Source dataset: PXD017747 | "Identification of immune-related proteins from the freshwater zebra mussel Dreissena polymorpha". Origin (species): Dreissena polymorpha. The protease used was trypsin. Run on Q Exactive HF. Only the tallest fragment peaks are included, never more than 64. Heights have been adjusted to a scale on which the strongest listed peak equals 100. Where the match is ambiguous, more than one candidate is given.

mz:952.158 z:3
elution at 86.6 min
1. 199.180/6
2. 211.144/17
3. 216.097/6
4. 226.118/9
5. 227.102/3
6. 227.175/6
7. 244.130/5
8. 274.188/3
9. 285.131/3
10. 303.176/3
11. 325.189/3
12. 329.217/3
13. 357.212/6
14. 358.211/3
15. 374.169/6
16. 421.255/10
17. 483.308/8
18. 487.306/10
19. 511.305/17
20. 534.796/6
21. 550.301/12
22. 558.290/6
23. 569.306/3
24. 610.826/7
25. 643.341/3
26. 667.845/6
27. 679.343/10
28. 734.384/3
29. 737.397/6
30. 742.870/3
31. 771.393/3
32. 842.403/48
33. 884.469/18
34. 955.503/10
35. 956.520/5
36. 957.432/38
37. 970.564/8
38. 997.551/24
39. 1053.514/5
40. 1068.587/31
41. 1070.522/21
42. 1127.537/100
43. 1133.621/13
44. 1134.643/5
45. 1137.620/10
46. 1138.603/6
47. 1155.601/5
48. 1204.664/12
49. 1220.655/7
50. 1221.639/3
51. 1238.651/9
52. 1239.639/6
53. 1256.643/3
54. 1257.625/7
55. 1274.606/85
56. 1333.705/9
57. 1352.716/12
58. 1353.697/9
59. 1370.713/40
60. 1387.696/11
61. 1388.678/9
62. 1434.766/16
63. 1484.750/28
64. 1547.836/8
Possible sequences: {"IIFHPEFLASTNPLFGLDYEEFVR": 0.99}
Modifications: none; Molecular formula: C137H196N30O37; Calculated mass: 2853.4378 Da; Cleavages seen: 17 of 23; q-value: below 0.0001; Protein: Glycogen [starch] synthase (DPMN_010027, A0A9D4N0R5); Protein's organism: Dreissena polymorpha; Residues whose order the peaks leave open: F3-H4, P5-E6, S10-N12, V23-R24
Peaks accounted for: 274.188 -> y2+ | 421.255 -> y3+ | 550.301 -> y4+ | 679.343 -> y5+ | 842.403 -> y6+ | 957.432 -> y7+ | 1070.522 -> y8+ | 1127.537 -> y9+ | 1274.606 -> y10+ | 1387.696 -> y11+ | 1484.750 -> y12+ | 742.870 -> y12++ | 227.175 -> b2+ | 511.305 -> b4+ | 737.397 -> b6+ | 884.469 -> b7+ | 997.551 -> b8+ | 1068.587 -> b9+ | 534.796 -> b9++ | 1370.713 -> b12+ | 734.384 -> b13++ | 1137.620 -> b10-H2O+ | 569.306 -> b10-H2O++ | 1238.651 -> b11-H2O+ | 1352.716 -> b12-H2O+ | 1353.697 -> b12-NH3+ | 199.180 -> a2+ | 483.308 -> a4+ | 211.144 -> int. PL | 216.097 -> int. TN | 227.102 -> int. PE | 325.189 -> int. NPL | 358.211 -> int. PLF | 374.169 -> int. PEF | 558.290 -> int. PEFLA | 643.341 -> int. PLFGLD